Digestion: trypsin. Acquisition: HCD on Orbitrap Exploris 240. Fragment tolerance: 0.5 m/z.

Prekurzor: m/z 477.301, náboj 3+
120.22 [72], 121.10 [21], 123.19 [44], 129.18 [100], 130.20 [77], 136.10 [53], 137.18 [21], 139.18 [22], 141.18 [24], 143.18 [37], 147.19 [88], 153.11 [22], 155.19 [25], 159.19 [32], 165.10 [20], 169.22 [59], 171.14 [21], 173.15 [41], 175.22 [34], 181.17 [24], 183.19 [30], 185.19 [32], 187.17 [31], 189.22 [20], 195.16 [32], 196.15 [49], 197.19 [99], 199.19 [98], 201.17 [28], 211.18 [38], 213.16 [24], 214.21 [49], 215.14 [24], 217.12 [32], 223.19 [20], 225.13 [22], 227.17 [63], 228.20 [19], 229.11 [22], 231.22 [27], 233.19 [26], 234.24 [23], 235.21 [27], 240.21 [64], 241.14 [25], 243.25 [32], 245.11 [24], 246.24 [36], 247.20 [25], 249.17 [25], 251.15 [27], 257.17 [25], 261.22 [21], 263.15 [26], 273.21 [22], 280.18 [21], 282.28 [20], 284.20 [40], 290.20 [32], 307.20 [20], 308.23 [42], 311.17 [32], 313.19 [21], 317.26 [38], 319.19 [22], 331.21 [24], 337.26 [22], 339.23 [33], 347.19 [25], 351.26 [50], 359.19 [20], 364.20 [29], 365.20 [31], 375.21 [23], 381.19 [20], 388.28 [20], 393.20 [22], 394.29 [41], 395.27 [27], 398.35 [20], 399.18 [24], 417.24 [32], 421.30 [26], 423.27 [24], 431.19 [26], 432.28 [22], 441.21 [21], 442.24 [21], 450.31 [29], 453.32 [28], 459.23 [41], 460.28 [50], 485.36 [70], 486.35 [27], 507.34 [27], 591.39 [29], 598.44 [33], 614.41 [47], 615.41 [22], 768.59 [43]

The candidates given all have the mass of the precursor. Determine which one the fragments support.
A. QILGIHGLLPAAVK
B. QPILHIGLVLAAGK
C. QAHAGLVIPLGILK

(A)
Match counts for b and y ions: 13 for A, 9 for B and 9 for C.

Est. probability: 99%
Matched peaks: y1-H2O (129.18), y1 (147.19), a2 (214.21), y2 (246.24), y3 (317.26), b3-H2O (337.26), y4 (388.28), b8++ (417.24), y9++ (453.32), y5 (485.36), y5 13C (486.35), b5-H2O (507.34), y6 (598.44), y8 (768.59)